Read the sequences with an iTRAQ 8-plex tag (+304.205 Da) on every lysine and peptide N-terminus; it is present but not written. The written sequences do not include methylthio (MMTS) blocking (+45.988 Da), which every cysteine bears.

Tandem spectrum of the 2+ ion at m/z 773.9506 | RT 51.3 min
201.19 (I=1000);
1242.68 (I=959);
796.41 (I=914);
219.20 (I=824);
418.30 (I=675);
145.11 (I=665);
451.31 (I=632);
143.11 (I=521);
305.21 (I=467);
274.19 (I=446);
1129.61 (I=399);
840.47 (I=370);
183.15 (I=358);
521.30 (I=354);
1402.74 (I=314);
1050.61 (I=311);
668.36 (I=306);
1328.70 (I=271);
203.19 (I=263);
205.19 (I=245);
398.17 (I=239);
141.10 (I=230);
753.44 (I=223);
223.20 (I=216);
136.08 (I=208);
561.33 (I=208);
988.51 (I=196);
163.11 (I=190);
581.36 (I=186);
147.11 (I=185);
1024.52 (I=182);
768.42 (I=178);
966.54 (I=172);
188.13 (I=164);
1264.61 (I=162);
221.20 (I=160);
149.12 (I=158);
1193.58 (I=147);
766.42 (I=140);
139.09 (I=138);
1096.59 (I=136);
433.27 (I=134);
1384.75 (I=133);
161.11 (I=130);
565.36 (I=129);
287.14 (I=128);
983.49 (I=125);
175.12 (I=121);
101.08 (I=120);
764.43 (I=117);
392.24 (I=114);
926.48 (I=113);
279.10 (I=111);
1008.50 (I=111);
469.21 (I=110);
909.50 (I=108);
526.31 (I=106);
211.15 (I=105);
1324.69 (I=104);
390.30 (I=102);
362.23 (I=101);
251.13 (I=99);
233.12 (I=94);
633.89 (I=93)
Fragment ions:
- 136.08: imm. Y
- 305.21: cleaved tag
- 390.30: a1
- 418.30: b1
- 451.31: y1
- 581.36: b2
- 926.48: b5
- 966.54: y6
- 983.49: b6
- 1096.59: b7
- 1129.61: y7
Peptide: LYSEEGLK [50%]; or IYSEEGLK [50%]
Mass alone cannot separate the I and L versions.

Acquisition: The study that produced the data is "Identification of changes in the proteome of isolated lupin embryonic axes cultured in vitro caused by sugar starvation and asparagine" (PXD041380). The study's record names Lupinus albus and Lupinus mutabilis. Experimental condition: material: embryonic axes; time: 96 h in vitro culture; medium: Heller medium. Proteins were digested with trypsin. These spectra were measured on Q Exactive.